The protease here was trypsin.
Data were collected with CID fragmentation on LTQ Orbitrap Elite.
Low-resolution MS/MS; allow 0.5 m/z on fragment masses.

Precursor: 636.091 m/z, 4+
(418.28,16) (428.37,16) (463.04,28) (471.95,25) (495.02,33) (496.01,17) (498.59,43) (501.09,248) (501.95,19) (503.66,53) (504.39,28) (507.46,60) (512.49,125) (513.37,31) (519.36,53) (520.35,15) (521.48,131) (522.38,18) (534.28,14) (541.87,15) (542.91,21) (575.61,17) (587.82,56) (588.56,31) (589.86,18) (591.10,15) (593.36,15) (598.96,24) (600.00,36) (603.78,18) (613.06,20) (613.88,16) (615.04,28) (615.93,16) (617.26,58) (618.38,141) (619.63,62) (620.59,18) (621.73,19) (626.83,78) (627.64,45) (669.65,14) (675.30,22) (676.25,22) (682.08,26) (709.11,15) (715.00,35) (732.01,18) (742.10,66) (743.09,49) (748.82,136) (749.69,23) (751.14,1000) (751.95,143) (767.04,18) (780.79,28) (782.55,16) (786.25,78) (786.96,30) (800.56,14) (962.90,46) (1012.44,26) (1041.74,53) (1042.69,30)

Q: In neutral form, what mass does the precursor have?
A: The expression (m/z − 1.00728) × 4 evaluates to 2540.335 Da.

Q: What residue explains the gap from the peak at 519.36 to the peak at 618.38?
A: The gap equals 99.02 and corresponds to valine (V), which has a residue mass of 99.07.

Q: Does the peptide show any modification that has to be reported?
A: No, there is none to report.

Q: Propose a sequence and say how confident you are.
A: ANITVNKNSVPNDPKSPFVTSGVR, 0.99

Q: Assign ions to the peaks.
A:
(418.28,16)[?] (428.37,16)[?] (463.04,28)[?] (471.95,25)[?] (495.02,33)[?] (496.01,17)[?] (498.59,43)[?] (501.09,248)[y14+++] (501.95,19)[?] (503.66,53)[?] (504.39,28)[?] (507.46,60)[?] (512.49,125)[b10-H2O++] (513.37,31)[?] (519.36,53)[y5] (520.35,15)[y5 iso1] (521.48,131)[b10++] (522.38,18)[?] (534.28,14)[?] (541.87,15)[?] (542.91,21)[?] (575.61,17)[?] (587.82,56)[?] (588.56,31)[?] (589.86,18)[?] (591.10,15)[?] (593.36,15)[?] (598.96,24)[?] (600.00,36)[?] (603.78,18)[?] (613.06,20)[?] (613.88,16)[?] (615.04,28)[?] (615.93,16)[?] (617.26,58)[?] (618.38,141)[y6] (619.63,62)[?] (620.59,18)[?] (621.73,19)[?] (626.83,78)[?] (627.64,45)[?] (669.65,14)[?] (675.30,22)[?] (676.25,22)[?] (682.08,26)[?] (709.11,15)[?] (715.00,35)[?] (732.01,18)[?] (742.10,66)[?] (743.09,49)[?] (748.82,136)[y21+++] (749.69,23)[?] (751.14,1000)[y14++] (751.95,143)[?] (767.04,18)[?] (780.79,28)[?] (782.55,16)[?] (786.25,78)[?] (786.96,30)[?] (800.56,14)[?] (962.90,46)[?] (1012.44,26)[?] (1041.74,53)[b10] (1042.69,30)[b10 iso1]